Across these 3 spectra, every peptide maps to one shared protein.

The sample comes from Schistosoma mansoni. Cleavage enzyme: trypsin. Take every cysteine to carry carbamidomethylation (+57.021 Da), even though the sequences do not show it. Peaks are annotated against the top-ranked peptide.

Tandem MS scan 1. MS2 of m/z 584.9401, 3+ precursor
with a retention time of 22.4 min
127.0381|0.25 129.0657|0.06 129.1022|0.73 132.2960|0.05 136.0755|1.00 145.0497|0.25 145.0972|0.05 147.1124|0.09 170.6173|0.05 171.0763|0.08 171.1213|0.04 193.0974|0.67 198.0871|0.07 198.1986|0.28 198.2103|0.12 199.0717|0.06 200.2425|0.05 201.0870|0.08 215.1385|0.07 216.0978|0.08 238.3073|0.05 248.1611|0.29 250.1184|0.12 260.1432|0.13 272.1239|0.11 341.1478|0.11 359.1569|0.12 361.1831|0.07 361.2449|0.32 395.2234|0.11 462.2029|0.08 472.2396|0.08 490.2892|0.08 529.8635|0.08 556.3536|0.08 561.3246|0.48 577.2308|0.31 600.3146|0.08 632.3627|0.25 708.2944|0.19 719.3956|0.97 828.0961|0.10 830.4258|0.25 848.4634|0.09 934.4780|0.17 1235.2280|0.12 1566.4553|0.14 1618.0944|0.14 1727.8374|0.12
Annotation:
719.40  y7
129.10  y1-H2O
561.32  y5
361.24  y3
577.23  b5
248.16  y2
632.36  y6
830.43  y8-NH3
934.48  y9
260.14  b2
359.16  internal SAAE
272.12  internal AAE
147.11  y1
462.20  b4
490.29  y4
Peptide call: KMSDDNQSQSAAEITK, very high

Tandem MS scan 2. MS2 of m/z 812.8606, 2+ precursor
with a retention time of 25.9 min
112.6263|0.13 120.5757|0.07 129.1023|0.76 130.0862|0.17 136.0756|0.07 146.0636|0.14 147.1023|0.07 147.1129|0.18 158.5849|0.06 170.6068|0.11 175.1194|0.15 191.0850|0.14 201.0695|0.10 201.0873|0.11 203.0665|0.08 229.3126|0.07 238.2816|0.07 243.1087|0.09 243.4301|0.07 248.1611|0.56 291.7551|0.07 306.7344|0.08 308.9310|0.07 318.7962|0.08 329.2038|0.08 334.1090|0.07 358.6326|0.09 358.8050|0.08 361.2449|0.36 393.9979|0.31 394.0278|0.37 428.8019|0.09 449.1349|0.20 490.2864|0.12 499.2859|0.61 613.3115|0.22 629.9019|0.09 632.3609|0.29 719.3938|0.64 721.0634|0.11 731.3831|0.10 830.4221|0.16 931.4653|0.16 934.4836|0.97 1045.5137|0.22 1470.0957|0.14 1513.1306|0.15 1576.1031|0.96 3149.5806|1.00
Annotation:
934.48  y9
129.10  y1-H2O
719.39  y7
248.16  y2
361.24  y3
632.36  y6
1045.51  y10-NH3
449.13  b4
147.11  y1
130.09  y1-NH3
830.42  y8-NH3
191.09  a2
490.29  y4
201.07  b2-H2O
334.11  b3
Peptide call: MSDDNQSQSAAEITK, very high

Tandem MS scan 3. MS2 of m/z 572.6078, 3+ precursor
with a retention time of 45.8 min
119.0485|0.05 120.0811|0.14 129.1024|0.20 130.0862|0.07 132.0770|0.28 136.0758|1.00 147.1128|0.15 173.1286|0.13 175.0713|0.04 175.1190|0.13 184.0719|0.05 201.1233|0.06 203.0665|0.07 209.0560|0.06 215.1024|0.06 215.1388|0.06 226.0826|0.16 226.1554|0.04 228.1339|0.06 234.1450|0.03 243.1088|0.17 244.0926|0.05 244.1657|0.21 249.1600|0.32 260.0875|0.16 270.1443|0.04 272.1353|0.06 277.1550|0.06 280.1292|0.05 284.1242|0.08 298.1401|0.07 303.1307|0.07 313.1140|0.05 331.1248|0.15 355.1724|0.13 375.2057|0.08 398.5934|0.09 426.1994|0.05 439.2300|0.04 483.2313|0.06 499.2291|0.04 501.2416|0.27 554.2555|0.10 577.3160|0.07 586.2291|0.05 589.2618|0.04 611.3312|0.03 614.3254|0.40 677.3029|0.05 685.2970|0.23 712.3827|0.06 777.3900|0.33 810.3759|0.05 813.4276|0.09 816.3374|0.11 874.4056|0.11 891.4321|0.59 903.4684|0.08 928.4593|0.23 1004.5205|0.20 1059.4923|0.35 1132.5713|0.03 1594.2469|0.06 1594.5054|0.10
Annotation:
1059.49  y9
928.46  y8
244.17  y2
129.10  y1-H2O
243.11  b2
226.08  b2-NH3
147.11  y1
813.43  y7
375.21  y3
130.09  y1-NH3
712.38  y6
226.16  y2-H2O
611.33  y5
Peptide call: NQVDSIMDTTHVMPK, very high

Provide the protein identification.
Dymeclin (A0A3Q0KI24).

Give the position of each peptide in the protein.
NQVDSIMDTTHVMPK (359-373), KMSDDNQSQSAAEITK (575-590), MSDDNQSQSAAEITK (576-590).

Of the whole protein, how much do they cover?
Of 787 residues, they cover 31 (4%).